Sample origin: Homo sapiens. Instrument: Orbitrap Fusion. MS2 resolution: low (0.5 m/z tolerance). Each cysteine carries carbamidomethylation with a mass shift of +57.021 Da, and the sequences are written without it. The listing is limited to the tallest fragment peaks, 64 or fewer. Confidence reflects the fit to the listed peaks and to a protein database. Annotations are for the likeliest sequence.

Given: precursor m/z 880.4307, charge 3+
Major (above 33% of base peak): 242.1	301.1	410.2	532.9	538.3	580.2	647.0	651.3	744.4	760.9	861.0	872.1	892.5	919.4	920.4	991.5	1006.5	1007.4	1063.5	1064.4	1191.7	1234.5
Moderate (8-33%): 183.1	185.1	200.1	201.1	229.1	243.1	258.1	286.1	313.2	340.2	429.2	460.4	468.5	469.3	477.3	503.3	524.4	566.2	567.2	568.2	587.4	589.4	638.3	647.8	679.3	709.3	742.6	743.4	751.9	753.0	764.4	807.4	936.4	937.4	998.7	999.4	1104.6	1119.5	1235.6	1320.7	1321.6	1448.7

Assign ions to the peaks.
286.1,y2 +MK(+8)
580.2,y4 +YM
709.3,y5 +E
919.4,y7 +PL
460.4,y7++
1006.5,y8 +S
1119.5,y9 +L
1234.5,y10 +D
301.1,b2 +YH
429.2,b3 +Q
566.2,b4 +H
679.3,b5 +L
340.2,b5++
807.4,b6 +Q
936.4,b7 +E
532.9,b8++ +Q
589.4,b9++ +L
647.0,b10++ +D
760.9,b12++ +LD
861.0,b14++ +LS
751.9,b12-H2O++
920.4,y7 isotope
937.4,b7 isotope
1007.4,y8 isotope
1235.6,y10 isotope

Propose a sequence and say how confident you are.
YHQHLQEQLDLDLSPLEYMMK(+8) (0.99)

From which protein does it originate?
ATP-binding cassette sub-family F member 2 (ABCF2, Q9UG63), residues 465 to 485.